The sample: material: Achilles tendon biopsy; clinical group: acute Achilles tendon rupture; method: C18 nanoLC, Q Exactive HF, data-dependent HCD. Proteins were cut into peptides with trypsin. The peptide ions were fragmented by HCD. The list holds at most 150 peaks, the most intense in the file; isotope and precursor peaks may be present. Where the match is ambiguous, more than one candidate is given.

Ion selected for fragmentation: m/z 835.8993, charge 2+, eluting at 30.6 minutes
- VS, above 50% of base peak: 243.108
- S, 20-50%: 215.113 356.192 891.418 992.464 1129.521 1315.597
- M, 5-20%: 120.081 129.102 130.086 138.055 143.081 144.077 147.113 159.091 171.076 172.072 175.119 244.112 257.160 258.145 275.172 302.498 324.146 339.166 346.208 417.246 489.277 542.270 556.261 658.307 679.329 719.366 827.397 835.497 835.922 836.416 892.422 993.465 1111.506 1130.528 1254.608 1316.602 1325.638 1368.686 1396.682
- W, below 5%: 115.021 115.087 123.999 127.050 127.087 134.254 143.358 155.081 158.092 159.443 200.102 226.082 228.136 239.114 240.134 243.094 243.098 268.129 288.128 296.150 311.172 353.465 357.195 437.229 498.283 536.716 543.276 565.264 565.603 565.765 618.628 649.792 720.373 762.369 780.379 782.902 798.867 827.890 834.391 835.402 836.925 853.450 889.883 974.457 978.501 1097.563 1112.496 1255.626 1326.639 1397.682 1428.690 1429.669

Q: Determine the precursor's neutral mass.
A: From (m/z − 1.00728) × 2 we get 1669.784 Da.

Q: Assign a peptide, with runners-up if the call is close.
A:
1. (+57.02)-NALWHTGDTESQVR - 90%

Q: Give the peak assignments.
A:
- a1, 144.077
- y1-NH3, 158.092
- imm(W), 159.091
- b1, 172.072
- y1, 175.119
- a2, 215.113
- b2-NH3, 226.082
- internal-QV, 228.136
- internal-HT, 239.114
- b2, 243.108
- b2 iso1, 244.112
- y2-NH3, 257.160
- internal-WH-CO, 296.150
- internal-WH, 324.146
- b3-NH3, 339.166
- b3, 356.192
- b3 iso1, 357.195
- internal-LWH, 437.229
- y4, 489.277
- b4, 542.270
- b4 iso1, 543.276
- y10-H2O++, 556.261
- y10++, 565.264
- y10++ iso1, 565.765
- y11-NH3++, 649.792
- y11++, 658.307
- b5, 679.329
- y6, 719.366
- y6 iso1, 720.373
- b6-H2O, 762.369
- b6, 780.379
- y8, 891.418
- y8 iso1, 892.422
- y9-H2O, 974.457
- y9, 992.464
- y9 iso1, 993.465
- y10-H2O, 1111.506
- y10-NH3, 1112.496
- y10, 1129.521
- y10 iso1, 1130.528
- y11, 1315.597
- y11 iso1, 1316.602
- y12, 1428.690

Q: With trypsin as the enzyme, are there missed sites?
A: No, none.

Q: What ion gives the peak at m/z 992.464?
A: The annotation at m/z 992.464 is y9, which stands for the last 9 residues (TGDTESQVR), charge 1+.